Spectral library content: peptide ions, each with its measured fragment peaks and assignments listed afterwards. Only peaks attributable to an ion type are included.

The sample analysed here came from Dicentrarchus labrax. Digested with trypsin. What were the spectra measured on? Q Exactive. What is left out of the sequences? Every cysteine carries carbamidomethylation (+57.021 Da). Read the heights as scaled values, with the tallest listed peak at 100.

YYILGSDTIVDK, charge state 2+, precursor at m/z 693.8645
129.102 20 y1-H2O
130.086 6 y1-NH3
136.076 100 immonium Y
147.113 17 y1
171.113 3 LG internal
187.144 12 TI-CO internal
189.087 4 DT-CO internal
199.180 11 IL-CO internal
215.138 7 TI internal
217.082 5 DT internal
227.175 5 IL internal
249.160 9 YI-CO internal
262.140 10 y2
277.155 6 YI internal
299.139 92 a2
327.134 93 b2
361.135 6 GSDT internal
361.208 13 y3
440.218 15 b3
474.294 4 y4
690.364 4 y6
777.398 6 y7
834.419 48 y8
947.504 33 y9
1060.585 14 y10
Match probability: 0.99

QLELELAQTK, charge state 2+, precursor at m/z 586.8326
84.045 20 immonium E-H2O
84.082 19 immonium K-NH3
86.097 100 immonium L/I
101.072 15 a1
102.056 20 immonium E
129.103 41 y1-H2O
130.087 14 y1-NH3
147.113 12 y1
214.155 17 a2
215.140 19 LE-CO internal
224.140 9 b2-H2O
225.124 19 b2-NH3
242.150 8 b2
243.134 25 LE internal
248.161 14 y2
353.183 9 b3-H2O
354.167 16 b3-NH3
358.208 6 y3-H2O
359.192 7 y3-NH3
376.219 7 y3
447.257 23 y4
560.341 15 y5
577.825 17 parent-H2O++
671.375 7 y6-H2O
689.382 14 y6
708.397 7 b6-H2O
802.467 16 y7
931.510 18 y8
Match probability: 0.99

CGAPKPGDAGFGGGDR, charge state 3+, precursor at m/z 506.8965
120.081 73 immonium F
133.043 14 a1
155.081 11 PG internal
158.092 12 y1-NH3
175.119 40 y1
177.102 15 GF-CO internal
205.097 12 GF internal
218.059 31 b2
226.155 54 PK internal
289.096 42 b3
404.188 15 y4
444.186 8 y5-NH3
461.210 100 y5
665.299 26 y7
718.324 9 y8-H2O
736.335 13 y8
911.403 9 b10
1005.438 47 y11
Match probability: 0.99

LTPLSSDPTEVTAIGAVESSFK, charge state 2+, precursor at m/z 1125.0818
183.149 47 PL-CO internal
201.123 12 LS internal
211.144 31 PL internal
280.163 9 PLS-H2O internal
294.180 12 y2
298.176 38 PLS internal
381.211 10 y3
385.207 13 PLSS internal
427.217 17 PTEV internal
468.246 25 y4
500.235 66 PLSSD internal
597.289 27 y5
767.392 19 y7
824.411 56 y8
937.501 29 y9
1008.533 30 y10
1018.026 19 y20++
1109.584 39 y11
1208.649 17 y12
1535.801 100 y15
1650.802 16 y16
1737.868 12 y17
1824.889 16 y18
Match probability: 0.99

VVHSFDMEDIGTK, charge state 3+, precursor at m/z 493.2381
102.055 55 immonium E
104.053 94 immonium M
110.072 75 immonium H
120.081 50 immonium F
129.102 81 y1-H2O
130.086 32 y1-NH3
131.082 5 GT-CO internal
143.118 5 IG-CO internal
147.113 54 y1
159.077 6 GT internal
171.112 7 IG internal
171.149 10 a2
201.123 47 y4-NH3++
207.113 8 SF-CO internal
219.080 6 DM-CO internal
225.098 28 HS internal
227.066 6 ED-H2O internal
229.118 18 DI internal
230.150 11 y2-H2O
233.095 6 ME-CO internal
235.108 12 SF internal
237.135 14 VH internal
245.076 9 ED internal
247.074 5 DM internal
248.160 35 y2
261.090 11 ME internal
286.139 8 DIG internal
287.171 12 y3-H2O
305.182 100 y3
318.193 6 b3-H2O
324.166 7 VHS internal
336.203 49 b3
343.168 9 b6++
376.116 5 DME internal
400.255 9 y4-H2O
405.224 8 b4-H2O
418.266 70 y4
423.234 19 b4
487.194 66 HSFD internal
515.282 9 y5-H2O
533.293 73 y5
542.308 5 a5
552.293 11 b5-H2O
570.304 5 b5
644.324 29 y6-H2O
662.336 63 y6
667.318 5 b6-H2O
685.328 88 b6
788.375 4 a7
793.379 13 y7
798.357 5 b7-H2O
816.368 16 b7
1060.439 8 b9
Match probability: 0.95